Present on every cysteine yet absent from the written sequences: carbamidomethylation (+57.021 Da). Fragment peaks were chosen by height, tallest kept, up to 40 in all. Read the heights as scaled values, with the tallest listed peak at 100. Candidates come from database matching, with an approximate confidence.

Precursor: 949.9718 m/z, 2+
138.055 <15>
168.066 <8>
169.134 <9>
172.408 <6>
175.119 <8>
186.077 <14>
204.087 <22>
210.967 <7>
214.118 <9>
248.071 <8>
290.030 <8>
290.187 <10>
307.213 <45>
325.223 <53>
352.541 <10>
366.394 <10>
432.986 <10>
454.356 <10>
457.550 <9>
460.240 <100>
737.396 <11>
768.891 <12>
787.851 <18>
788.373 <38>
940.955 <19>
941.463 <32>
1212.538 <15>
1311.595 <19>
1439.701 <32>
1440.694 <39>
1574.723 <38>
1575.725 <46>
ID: KPVPEWCDEAVKPSEK
ID confidence: 90%
Modified residues: only the fixed ones | Elemental formula: C84H131N21O27S | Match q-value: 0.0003 | Residues whose order the peaks leave open: K1-V3, P4-W6, C7-A10, S14-K16
Peaks accounted for:
138.055 <15> (n/a)
168.066 <8> (n/a)
169.134 <9> (n/a)
172.408 <6> (n/a)
175.119 <8> (n/a)
186.077 <14> (n/a)
204.087 <22> (n/a)
210.967 <7> (n/a)
214.118 <9> (n/a)
248.071 <8> (n/a)
290.030 <8> (n/a)
290.187 <10> (n/a)
307.213 <45> (b3-H2O+)
325.223 <53> (b3+)
352.541 <10> (n/a)
366.394 <10> (n/a)
432.986 <10> (n/a)
454.356 <10> (n/a)
457.550 <9> (n/a)
460.240 <100> (y4+)
737.396 <11> (b6+)
768.891 <12> (b13++)
787.851 <18> (y13++)
788.373 <38> (n/a)
940.955 <19> (precursor-H2O++)
941.463 <32> (precursor-NH3++)
1212.538 <15> (b10+)
1311.595 <19> (b11+)
1439.701 <32> (b12+)
1440.694 <39> (b12+ isotope)
1574.723 <38> (y13+)
1575.725 <46> (y13+ isotope)

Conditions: Digested with trypsin. Peptides were fragmented with HCD.